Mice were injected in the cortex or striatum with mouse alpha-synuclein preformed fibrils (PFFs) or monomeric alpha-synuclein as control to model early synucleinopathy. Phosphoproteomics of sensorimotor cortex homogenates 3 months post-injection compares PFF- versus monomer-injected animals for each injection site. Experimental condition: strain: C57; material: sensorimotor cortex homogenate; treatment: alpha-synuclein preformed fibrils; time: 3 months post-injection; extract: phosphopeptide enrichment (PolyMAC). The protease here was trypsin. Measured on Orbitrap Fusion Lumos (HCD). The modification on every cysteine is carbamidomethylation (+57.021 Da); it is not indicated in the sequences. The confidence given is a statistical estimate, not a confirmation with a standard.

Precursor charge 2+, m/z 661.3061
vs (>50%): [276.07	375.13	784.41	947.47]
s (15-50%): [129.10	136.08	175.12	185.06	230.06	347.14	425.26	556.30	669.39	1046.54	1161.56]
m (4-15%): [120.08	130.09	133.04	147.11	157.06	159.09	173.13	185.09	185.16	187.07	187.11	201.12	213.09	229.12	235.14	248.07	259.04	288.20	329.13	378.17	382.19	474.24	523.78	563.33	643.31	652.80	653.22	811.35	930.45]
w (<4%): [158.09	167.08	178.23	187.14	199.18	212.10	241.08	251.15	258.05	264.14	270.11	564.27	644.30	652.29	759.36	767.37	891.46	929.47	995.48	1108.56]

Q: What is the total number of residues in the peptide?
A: It has 10 residues.

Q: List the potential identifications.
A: CDVYDIMHLR
ID confidence: 99%
Runners-up: none

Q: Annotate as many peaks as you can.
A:
* 947.47 = y_7
* 276.07 = b_2
* 784.41 = y_6
* 375.13 = b_3
* 669.39 = y_5
* 1046.54 = y_8
* 556.30 = y_4
* 175.12 = y_1
* 136.08 = imm Y
* 425.26 = y_3
* 347.14 = a_3
* 1161.56 = y_9
* 133.04 = a_1
* 288.20 = y_2
* 201.12 = DI-CO internal
* 248.07 = a_2
* 652.80 = precursor-NH3++
* 474.24 = y_7++
* 653.22 = b_5
* 930.45 = y_7-NH3
* 378.17 = DVY internal
* 229.12 = DI internal
* 523.78 = y_8++
* 251.15 = HL internal
* 258.05 = b_2-H2O
* 158.09 = y_1-NH3
* 652.29 = precursor-H2O++
* 929.47 = y_7-H2O

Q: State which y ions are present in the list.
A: y1, y2, y3, y4, y5, y6, y7, y8 and y9.

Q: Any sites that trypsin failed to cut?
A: No.

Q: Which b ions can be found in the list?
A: b2, b3 and b5.